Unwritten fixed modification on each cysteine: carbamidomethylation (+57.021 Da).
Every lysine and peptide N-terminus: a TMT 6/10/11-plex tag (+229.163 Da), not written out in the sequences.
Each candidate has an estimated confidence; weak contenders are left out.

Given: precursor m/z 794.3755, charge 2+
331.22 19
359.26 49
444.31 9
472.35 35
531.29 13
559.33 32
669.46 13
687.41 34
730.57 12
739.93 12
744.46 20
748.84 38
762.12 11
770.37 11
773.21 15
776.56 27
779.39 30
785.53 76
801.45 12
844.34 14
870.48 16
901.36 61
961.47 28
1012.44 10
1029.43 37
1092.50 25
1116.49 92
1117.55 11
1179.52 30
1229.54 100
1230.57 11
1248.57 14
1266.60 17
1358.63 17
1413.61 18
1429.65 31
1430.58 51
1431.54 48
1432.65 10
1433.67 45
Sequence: ELSQGGCMSSFR
Match probability: 99%
Formula: C62[13C]4H107N18[15N]O22S2 | Theoretical neutral mass: 1586.7384 Da | Explained intensity: 69% | Cleavages seen: 11 of 11 | Neutral mass: 1586.736 Da
Fragment assignments:
- y11, 1229.54
- y10, 1116.49
- p-H2O^2+, 785.53
- y8, 901.36
- b1, 359.26
- y9, 1029.43
- b2, 472.35
- b4, 687.41
- b3, 559.33
- b9, 1179.52
- b7, 961.47
- b8, 1092.50
- b5, 744.46
- a1, 331.22
- b11, 1413.61
- b10, 1266.60
- y7, 844.34
- b10-H2O, 1248.57
- a3, 531.29
- b4-H2O, 669.46
- b6, 801.45
- y11 M+1, 1230.57
- y10 M+1, 1117.55
- y6-NH3, 770.37
- y9-NH3, 1012.44
- a2, 444.31

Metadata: The sample material stems from Homo sapiens. Conditions of this sample: fraction: 18. The sample was digested using trypsin. The fragmentation method was CID, and the measurements were made on Orbitrap Fusion Lumos. Fragment m/z values are accurate only to about 0.5.